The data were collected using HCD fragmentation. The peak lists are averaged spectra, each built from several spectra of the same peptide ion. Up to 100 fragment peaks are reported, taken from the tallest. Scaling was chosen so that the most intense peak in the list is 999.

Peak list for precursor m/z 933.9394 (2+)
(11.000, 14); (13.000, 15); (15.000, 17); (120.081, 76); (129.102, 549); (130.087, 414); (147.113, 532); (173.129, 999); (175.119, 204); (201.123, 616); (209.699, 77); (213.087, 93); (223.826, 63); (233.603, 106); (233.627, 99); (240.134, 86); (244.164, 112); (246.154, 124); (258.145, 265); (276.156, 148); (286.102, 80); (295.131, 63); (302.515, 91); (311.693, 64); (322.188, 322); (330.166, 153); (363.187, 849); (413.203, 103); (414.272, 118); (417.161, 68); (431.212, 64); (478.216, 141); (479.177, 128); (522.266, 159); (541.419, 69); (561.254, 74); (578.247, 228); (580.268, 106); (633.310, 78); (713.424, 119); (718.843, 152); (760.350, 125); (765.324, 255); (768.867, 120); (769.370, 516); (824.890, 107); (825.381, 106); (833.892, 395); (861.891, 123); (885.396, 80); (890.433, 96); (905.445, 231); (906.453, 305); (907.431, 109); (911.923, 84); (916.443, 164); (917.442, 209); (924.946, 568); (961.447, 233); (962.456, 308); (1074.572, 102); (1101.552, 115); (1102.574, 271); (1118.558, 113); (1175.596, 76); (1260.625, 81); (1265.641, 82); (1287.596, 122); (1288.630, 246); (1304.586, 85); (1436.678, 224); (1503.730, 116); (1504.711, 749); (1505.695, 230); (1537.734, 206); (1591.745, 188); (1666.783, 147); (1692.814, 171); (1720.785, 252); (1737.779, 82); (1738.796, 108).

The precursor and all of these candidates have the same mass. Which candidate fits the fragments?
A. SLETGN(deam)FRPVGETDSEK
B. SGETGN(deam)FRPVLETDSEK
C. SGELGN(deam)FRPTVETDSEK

Choice A, SLETGN(deam)FRPVGETDSEK.

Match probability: 99%
Annotation: y1 +K = 147.113 | y2 +E = 276.156 | y3 +S = 363.187 | y4 +D = 478.216 | y7 +GET = 765.324 | y9 +PV = 961.447 | y13 = 1436.678 | y13²⁺ = 718.843 | y14 +T = 1537.734 | y14²⁺ = 769.370 | y15 +E = 1666.783 | y15²⁺ = 833.892 | y16²⁺ +L = 890.433 | b2 +SL = 201.123 | b3 +E = 330.166 | b4 +T = 431.212 | b8 = 906.453 | b10 +PV = 1102.574 | b12 +GE = 1288.630 | b14 +TD = 1504.711 | b15 +S = 1591.745 | b16 +E = 1720.785 | y1-H2O = 129.102 | y1-NH3 = 130.087 | y2-H2O = 258.145 | y5-H2O = 561.254 | y14-H2O²⁺ = 760.350 | y15-H2O²⁺ = 824.890 | y15-NH3²⁺ = 825.381 | b4-H2O = 413.203 | a2 = 173.129 | a10 = 1074.572 | a12 = 1260.625 | parent-H2O²⁺ = 924.946 | Imm-F = 120.081 | b14 isotope = 1505.695